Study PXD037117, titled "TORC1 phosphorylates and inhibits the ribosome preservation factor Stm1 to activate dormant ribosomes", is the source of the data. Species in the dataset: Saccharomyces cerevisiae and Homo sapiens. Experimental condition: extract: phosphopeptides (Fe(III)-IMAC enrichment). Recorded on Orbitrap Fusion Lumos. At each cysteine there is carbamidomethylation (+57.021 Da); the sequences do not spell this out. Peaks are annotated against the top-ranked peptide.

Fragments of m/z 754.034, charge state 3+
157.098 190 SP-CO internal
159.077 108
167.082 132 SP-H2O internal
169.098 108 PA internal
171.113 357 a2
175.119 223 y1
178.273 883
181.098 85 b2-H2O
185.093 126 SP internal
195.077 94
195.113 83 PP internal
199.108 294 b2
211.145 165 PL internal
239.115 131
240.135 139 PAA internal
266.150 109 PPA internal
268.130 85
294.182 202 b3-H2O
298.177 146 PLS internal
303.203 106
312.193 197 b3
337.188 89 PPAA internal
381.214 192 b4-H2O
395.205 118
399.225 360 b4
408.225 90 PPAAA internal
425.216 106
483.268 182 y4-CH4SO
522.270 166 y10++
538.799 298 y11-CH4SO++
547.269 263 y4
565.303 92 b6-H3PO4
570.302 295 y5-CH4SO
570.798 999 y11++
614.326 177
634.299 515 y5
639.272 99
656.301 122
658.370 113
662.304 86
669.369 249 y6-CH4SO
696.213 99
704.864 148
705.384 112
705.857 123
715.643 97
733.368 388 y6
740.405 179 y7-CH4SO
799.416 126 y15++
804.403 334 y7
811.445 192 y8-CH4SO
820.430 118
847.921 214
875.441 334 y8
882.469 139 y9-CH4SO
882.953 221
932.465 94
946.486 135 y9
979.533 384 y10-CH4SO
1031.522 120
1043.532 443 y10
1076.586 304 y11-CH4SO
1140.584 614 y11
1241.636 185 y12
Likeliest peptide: TPLSPS[Phospho]PMKTPPAAAVSPM[Oxidation]QR [85%]; else TPLS[Phospho]PSPMKTPPAAAVSPM[Oxidation]QR [15%]
The site of the modification is ambiguous.
Mods: phosphorylation on S6 and oxidation on M19; Calculated monoisotopic mass: 2259.0793 Da; Cleavages seen: 14 of 20